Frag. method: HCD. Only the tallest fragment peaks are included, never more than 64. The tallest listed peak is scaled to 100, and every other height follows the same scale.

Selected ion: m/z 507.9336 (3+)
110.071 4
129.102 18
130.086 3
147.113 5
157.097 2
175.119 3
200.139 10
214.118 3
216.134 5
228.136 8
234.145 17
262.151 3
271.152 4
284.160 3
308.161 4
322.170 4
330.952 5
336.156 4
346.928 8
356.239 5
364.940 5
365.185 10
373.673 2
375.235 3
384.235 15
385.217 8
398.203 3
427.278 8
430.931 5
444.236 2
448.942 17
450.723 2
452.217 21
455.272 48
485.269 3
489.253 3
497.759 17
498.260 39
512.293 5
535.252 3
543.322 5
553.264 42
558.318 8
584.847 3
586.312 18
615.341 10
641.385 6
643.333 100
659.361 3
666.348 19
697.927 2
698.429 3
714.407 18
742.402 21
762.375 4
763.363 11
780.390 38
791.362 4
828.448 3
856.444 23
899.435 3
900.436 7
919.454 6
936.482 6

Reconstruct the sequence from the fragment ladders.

At charge 3+, a precursor m/z of 507.9336 gives a neutral mass of 1520.779 Da.

y ladder as read from the C-terminus, with water plus a proton (19.018) as the base:
y1 147.113: +128.095 = K
y2 234.145: +87.032 = S
y3 365.185: +131.040 = M
y4 452.217: +87.032 = S
y5 553.264: +101.047 = T
y6 666.348: +113.084 = L/I
y7 780.390: +114.042 = N
y? 936.482: +156.092 = possibly R, or G + V (order not shown)
Between the last y ion and the whole peptide (MH+): 585.30 = a gap (residues unknown)

The b ladder begins at 1.007 (a proton) and is read from the N-terminus:
b2 271.152: +270.145 = possibly N + R (order not shown)
b3 384.235: +113.083 = L/I
b4 455.272: +71.037 = A
b5 586.312: +131.040 = M
b6 643.333: +57.021 = G
b7 742.402: +99.069 = V
b8 856.444: +114.042 = N

Together the steps give {270.145}LAMGVNLTSMSK, with each open stretch written as its mass. I and L are not distinguished.

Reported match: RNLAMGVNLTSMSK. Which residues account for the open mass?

RN weighs 270.144, for the gap of 270.145.
Its calculated mass is 1520.780 Da, and the precursor gives 1520.779.

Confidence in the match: 99%
Fragment ions: 129.102 (y1-18), 130.086 (y1-17), 147.113 (y1), 157.097 (int(GV)), 200.139 (int(NL-28)), 214.118 (int(VN)), 216.134 (y2-18), 228.136 (int(NL)), 234.145 (y2), 271.152 (b2), 322.170 (b6^2+), 356.239 (a3), 365.185 (y3), 384.235 (b3), 427.278 (a4), 452.217 (y4), 455.272 (b4), 485.269 (b9^2+), 535.252 (y5-18), 553.264 (y5), 558.318 (a5), 586.312 (b5), 615.341 (a6), 643.333 (b6), 666.348 (y6), 714.407 (a7), 742.402 (b7), 762.375 (y7-18), 763.363 (y7-17), 780.390 (y7), 828.448 (a8), 856.444 (b8), 919.454 (y9-17), 936.482 (y9)